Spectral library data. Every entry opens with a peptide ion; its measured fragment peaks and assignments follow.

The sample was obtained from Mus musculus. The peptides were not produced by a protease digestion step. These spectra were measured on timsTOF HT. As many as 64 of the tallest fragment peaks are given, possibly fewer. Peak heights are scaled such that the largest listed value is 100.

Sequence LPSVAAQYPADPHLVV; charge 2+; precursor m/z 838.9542
mass=235.119;height=4.1 "internal PH", mass=298.174;height=7.8 "b(3)", mass=348.203;height=5.0 "internal PHL", mass=379.233;height=9.0 "b(4)-H2O", mass=397.247;height=9.0 "b(4)", mass=447.272;height=17.7 "internal PHLV"
mass=511.324;height=6.4 "a(6)", mass=525.300;height=6.7, mass=530.275;height=5.0, mass=539.318;height=13.8 "b(6)", mass=539.328;height=4.7, mass=547.281;height=4.0
mass=555.299;height=4.9, mass=556.344;height=4.1, mass=562.286;height=3.9, mass=564.352;height=100.0 "y(5)", mass=564.374;height=5.0, mass=643.989;height=5.8
mass=649.367;height=5.0 "b(7)-H2O", mass=667.382;height=19.3 "b(7)", mass=674.333;height=9.8, mass=674.342;height=6.6 "b(13)²⁺", mass=674.832;height=15.6, mass=674.851;height=12.5
mass=716.888;height=4.5, mass=730.877;height=21.4 "b(14)²⁺", mass=730.894;height=4.0, mass=759.161;height=6.6, mass=777.061;height=5.0, mass=777.217;height=4.7
mass=780.414;height=30.5 "b(15)²⁺", mass=781.427;height=6.5, mass=782.420;height=12.4 "y(15)²⁺", mass=795.725;height=4.1, mass=829.239;height=4.0, mass=829.927;height=5.3
mass=830.434;height=6.1 "b(8)", mass=830.449;height=13.6, mass=830.571;height=4.7, mass=832.450;height=5.3, mass=835.682;height=5.0, mass=847.464;height=15.0 "y(8)"
mass=859.426;height=4.8, mass=868.184;height=4.8, mass=910.617;height=4.5, mass=911.549;height=4.6, mass=920.271;height=4.6, mass=934.736;height=5.0
mass=939.710;height=4.3, mass=962.824;height=4.3, mass=974.704;height=4.1, mass=986.607;height=7.0, mass=1010.528;height=7.7 "y(9)", mass=1050.225;height=5.3
mass=1056.679;height=5.3, mass=1073.356;height=6.3, mass=1076.254;height=5.8, mass=1085.561;height=4.4 "a(11)", mass=1113.552;height=6.6 "b(11)", mass=1113.569;height=4.6
mass=1114.558;height=14.3, mass=1139.619;height=4.5, mass=1185.366;height=6.1, mass=1209.629;height=7.6 "y(11)"
Chance of being right: 0.99